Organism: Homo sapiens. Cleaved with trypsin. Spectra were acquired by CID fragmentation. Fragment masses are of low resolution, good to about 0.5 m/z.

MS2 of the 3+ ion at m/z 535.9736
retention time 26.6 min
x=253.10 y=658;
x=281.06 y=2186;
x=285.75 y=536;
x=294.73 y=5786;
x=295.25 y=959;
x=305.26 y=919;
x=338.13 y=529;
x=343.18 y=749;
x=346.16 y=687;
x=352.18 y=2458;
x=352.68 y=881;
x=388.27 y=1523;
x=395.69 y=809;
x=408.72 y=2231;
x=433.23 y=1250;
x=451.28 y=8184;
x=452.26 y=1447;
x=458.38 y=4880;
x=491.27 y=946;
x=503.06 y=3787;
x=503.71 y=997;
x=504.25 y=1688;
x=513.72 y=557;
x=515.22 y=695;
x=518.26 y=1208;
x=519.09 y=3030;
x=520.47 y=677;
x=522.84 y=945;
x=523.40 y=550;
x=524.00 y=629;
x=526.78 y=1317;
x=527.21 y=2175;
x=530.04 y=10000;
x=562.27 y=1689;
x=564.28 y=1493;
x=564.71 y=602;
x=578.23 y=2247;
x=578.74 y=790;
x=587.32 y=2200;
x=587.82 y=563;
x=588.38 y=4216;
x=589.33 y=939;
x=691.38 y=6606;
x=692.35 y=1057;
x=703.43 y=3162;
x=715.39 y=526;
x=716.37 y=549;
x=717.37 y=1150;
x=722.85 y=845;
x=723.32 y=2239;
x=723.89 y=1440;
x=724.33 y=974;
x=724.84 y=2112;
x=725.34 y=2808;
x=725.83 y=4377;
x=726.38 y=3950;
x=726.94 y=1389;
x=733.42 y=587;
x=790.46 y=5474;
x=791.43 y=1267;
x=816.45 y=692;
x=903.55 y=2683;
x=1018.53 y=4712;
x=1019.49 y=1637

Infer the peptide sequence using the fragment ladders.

The neutral mass calculated from the precursor m/z 535.9736 and charge 3+ is 1604.899 Da.

y series | from C-terminus | start H2O + H+ (19.018):
y1 451.28: +432.26 = K(+304.21)
y2 588.38: +137.10 = H
y3 703.43: +115.05 = D
y4 816.45: +113.02 = L/I
Interval from the last y ion to the full peptide (MH+): 789.46 = a stretch that the mass alone does not identify

Starting from a proton (1.007), the b series reads from the N-terminus:
b2 562.27: +561.26 = possibly A + W, or C(+57.02) + P, or E + Q, or R + T, after taking off the terminal +304.21
b3 691.38: +129.11 = E
b4 790.46: +99.08 = V
b5 903.55: +113.09 = L/I
b6 1018.53: +114.98 = D
The last b ion falls 569.37 short of MH+ minus water, which corresponds to possibly H + K(+304.21)

Reading, N- to C-terminus: <561.26>EVLDHK[+304.2071] (unresolved stretches are given as masses). I and L are not distinguished.

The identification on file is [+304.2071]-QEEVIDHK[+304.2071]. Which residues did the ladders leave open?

- [+304.2071]-QE: calculated 561.308, observed 561.26
Its calculated mass is 1604.902 Da, and the precursor gives 1604.899.

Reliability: 99%
Fragment matches: 451.28 is y1, 588.38 is y2, 294.73 is y2²⁺, 703.43 is y3, 352.18 is y3²⁺, 816.45 is y4, 408.72 is y4²⁺, 458.38 is y5²⁺, 522.84 is y6²⁺, 587.32 is y7²⁺, 562.27 is b2, 691.38 is b3, 346.16 is b3²⁺, 790.46 is b4, 395.69 is b4²⁺, 903.55 is b5, 1018.53 is b6, 433.23 is b1 or y1-H2O, 578.23 is b7²⁺ or y7-H2O²⁺, 530.04 is precursor-H2O³⁺, 589.33 is y2 isotope, 692.35 is b3 isotope, 791.43 is b4 isotope, 1019.49 is b6 isotope